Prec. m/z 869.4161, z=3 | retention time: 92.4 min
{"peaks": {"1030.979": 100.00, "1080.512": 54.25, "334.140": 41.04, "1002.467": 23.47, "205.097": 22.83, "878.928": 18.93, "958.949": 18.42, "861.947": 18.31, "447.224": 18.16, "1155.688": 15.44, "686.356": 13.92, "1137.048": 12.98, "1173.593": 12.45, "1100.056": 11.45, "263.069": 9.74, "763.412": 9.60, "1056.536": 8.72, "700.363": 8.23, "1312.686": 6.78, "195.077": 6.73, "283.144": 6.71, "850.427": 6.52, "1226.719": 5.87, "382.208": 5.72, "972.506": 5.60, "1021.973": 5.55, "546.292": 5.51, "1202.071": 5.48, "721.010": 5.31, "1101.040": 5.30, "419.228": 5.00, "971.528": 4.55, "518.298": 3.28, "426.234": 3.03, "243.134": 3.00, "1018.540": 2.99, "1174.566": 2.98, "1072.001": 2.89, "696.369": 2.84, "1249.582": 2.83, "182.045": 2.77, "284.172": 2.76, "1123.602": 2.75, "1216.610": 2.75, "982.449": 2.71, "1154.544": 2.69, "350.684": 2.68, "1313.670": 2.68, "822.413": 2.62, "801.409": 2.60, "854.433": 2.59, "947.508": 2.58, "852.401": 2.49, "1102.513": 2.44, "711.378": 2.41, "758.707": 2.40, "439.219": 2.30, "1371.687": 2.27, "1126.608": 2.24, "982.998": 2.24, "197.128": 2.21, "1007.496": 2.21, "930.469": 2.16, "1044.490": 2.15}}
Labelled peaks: 1371.687 is y11; 686.356 is y11²⁺; 850.427 is y15²⁺; 878.928 is y16²⁺ +G; 958.949 is y17²⁺ +C(+57.02); 1002.467 is y18²⁺ +S; 1030.979 is y19²⁺ +G; 1080.512 is y20²⁺ +V; 1137.048 is y21²⁺ +I; 205.097 is b2 +GF; 334.140 is b3 +E; 447.224 is b4 +I; 546.292 is b5 +V; 1021.973 is y19-H2O²⁺; 1072.001 is y20-NH3²⁺; 1102.513 is b12-H2O; 419.228 is a4; 518.298 is a5; 243.134 is internal EI
Proposed peptide: GFEIVGSC(+57.02)GGGVDSSQFSEYVLRR - probable, 90%
Modified residues: carbamidomethylation on C8; Monoisotopic mass: 2605.2231 Da; Mass error: +1.3 ppm; Protein: BTB/POZ domain-containing protein KCTD1 (KCTD1, Q719H9); Measured neutral mass: 2605.226 Da

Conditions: This one is from Homo sapiens. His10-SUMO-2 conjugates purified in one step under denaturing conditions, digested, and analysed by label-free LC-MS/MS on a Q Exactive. Sample conditions: strain: U2OS; treatment: hydroxyurea; time: 2 h; extract: His10-SUMO-2 conjugate purification (denaturing). Protease for the digest: trypsin. Fragmentation method: HCD.